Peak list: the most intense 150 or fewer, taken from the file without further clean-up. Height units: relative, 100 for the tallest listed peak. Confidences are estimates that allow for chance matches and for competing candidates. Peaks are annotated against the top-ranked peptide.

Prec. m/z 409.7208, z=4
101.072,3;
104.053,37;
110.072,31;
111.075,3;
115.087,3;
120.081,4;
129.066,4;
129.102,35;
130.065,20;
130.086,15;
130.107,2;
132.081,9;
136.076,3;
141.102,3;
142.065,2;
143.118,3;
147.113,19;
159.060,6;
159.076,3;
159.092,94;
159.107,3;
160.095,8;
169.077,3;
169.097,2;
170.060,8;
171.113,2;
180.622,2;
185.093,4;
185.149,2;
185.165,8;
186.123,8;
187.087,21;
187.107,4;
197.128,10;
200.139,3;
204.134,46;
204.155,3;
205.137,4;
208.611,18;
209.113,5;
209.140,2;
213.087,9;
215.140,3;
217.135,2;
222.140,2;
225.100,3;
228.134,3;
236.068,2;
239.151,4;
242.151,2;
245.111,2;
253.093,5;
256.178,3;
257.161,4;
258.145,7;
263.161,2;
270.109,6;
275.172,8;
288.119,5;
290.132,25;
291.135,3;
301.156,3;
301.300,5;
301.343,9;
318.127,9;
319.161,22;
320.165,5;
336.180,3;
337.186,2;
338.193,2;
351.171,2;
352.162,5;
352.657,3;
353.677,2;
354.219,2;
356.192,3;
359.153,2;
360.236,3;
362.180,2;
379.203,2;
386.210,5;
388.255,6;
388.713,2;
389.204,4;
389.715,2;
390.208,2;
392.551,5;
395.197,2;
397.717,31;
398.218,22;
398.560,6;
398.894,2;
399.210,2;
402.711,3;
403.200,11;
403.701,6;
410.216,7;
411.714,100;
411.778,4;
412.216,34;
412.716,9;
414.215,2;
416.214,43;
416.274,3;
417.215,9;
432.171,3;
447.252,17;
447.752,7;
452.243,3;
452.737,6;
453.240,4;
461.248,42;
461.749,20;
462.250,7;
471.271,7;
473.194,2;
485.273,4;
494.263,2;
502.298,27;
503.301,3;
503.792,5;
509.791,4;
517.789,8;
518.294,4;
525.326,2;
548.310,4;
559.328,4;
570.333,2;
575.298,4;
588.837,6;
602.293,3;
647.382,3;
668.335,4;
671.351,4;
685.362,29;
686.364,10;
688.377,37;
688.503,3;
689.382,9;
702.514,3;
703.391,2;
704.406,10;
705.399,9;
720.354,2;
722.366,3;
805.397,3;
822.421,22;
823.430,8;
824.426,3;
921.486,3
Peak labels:
imm. Q: 101.072
imm. H: 110.072
imm. H M+1: 111.075
y1-H2O: 129.102
y1-NH3: 130.086
y1-H2O M+1: 130.107
y1: 147.113
imm. W: 159.092
imm. W M+1: 160.095
internal PD-CO: 185.093
y2-H2O: 186.123
y2-NH3: 187.107
internal QV-CO: 200.139
y2: 204.134
y2 M+1: 205.137
y4^2: 208.611
y4^2 M+1: 209.113
internal PD: 213.087
internal DH-CO: 225.100
internal QV: 228.134
b2-NH3: 239.151
internal DH: 253.093
b2: 256.178
internal PDG: 270.109
y3: 319.161
y3 M+1: 320.165
internal VDH: 352.162
y10^3: 389.204
y7-NH3^2: 399.210
b7-H2O^2: 402.711
b7-NH3^2: 403.200
b7-NH3^2 M+1: 403.701
b7^2: 411.714
b7^2 M+1: 412.216
b7^2 M+2: 412.716
y4: 416.214
y4 M+1: 417.215
b8-H2O^2: 452.243
b8-NH3^2: 452.737
b8-NH3^2 M+1: 453.240
b8^2: 461.248
b8^2 M+1: 461.749
b8^2 M+2: 462.250
b4: 471.271
b9^2: 517.789
b9^2 M+1: 518.294
b5: 570.333
y5: 602.293
b6-NH3: 668.335
b6: 685.362
b6 M+1: 686.364
b7-NH3: 805.397
b7: 822.421
b7 M+1: 823.430
b8: 921.486
Candidate: VRSQVDHVIWPDGK [high]
Modified residues: none | Error: +0.7 ppm | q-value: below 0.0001 | Precursor neutral mass: 1634.854 Da | Order not fixed by the main ion series: V1-R2, S3-Q4

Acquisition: The analysed material came from Mus musculus. Experimental condition: strain: C57BL/10J; extract: SDS lysate, MED FASP LysC and trypsin digest. The proteins were cleaved with trypsin. The fragmentation method was HCD, and the measurements were made on Q Exactive HF.